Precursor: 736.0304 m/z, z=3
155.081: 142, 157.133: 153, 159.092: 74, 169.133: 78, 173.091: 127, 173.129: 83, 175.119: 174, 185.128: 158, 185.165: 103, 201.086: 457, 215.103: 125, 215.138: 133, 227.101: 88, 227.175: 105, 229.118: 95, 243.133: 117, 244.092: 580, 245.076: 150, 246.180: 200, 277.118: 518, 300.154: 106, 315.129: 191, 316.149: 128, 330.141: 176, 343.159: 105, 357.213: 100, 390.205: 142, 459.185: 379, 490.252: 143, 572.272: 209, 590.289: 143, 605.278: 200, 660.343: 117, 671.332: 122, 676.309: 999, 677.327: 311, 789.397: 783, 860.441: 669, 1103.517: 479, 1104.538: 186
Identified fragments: 246.180: y2+ | 490.252: y4+ | 605.278: y5+ | 676.309: y6+ | 789.397: y7+ | 860.441: y8+ | 1103.517: y10+ | 201.086: b2+ | 590.289: b5+ | 357.213: y3-H2O+ | 330.141: b3-H2O+ | 459.185: b4-H2O+ | 572.272: b5-H2O+ | 671.332: b6-H2O+ | 173.091: a2+ | 157.133: int AL-CO | 185.128: int AL | 215.103: int VD | 215.138: int EL-CO | 229.118: int EV | 243.133: int EL | 244.092: int DQ | 245.076: int DE | 277.118: int FE | 300.154: int LAD | 315.129: int DQA | 316.149: int DSL | 343.159: int VDQ | 390.205: int FEL
Best candidate: EAFELVDSLVDQALADDEVK
How sure: 0.90
Modifications: none
Molecular formula: C96H152N22O37
Monoisotopic mass: 2205.0689 Da
Share of listed intensity explained: 84%
From protein: Fatty oxidation complex, alpha subunit (fabJ-1, Q5LPC8)
Location: 31-50
Organism: Ruegeria pomeroyi
Precursor neutral mass: 2205.069 Da

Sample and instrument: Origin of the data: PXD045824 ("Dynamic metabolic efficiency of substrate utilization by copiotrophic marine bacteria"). Species listed for the study: Alteromonas macleodii and Ruegeria pomeroyi DSS-3. Experimental condition: strain: DSS-3; material: cells; medium: acetate. enzyme=trypsin. The mass spectrometer was Orbitrap Fusion.